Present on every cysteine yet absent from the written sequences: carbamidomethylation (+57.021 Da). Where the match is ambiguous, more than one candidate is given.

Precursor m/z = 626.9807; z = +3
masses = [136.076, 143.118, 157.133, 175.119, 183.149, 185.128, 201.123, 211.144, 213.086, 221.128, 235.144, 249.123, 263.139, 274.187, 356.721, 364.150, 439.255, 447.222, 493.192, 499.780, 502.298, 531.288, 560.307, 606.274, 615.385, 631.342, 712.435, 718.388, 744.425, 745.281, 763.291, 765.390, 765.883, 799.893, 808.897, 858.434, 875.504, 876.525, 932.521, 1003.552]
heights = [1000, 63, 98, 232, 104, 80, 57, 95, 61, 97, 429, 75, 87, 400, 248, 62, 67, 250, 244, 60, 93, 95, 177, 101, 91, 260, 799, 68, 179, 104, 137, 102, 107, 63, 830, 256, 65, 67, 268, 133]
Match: ETCESGVIAGYPLIDVR - almost certain
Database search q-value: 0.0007
Ion assignments: y1 = 175.119; y2 = 274.187; y4 = 502.298; y5 = 615.385; y6 = 712.435; y6++ = 356.721; y7 = 875.504; y8 = 932.521; y9 = 1003.552; b7 = 763.291; b2-H2O = 213.086; b7-H2O = 745.281; int. IA-CO = 157.133; int. PL-CO = 183.149; int. IA = 185.128; int. PL = 211.144; int. PLID = 439.255; imm Y = 136.076

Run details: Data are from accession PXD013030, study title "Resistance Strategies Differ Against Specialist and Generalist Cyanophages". Sample details: organism: Synechococcus; treatment: cyanophage infection. The peptides come from proteins digested with trypsin. The instrument in this experiment was Q Exactive; ions were fragmented by HCD.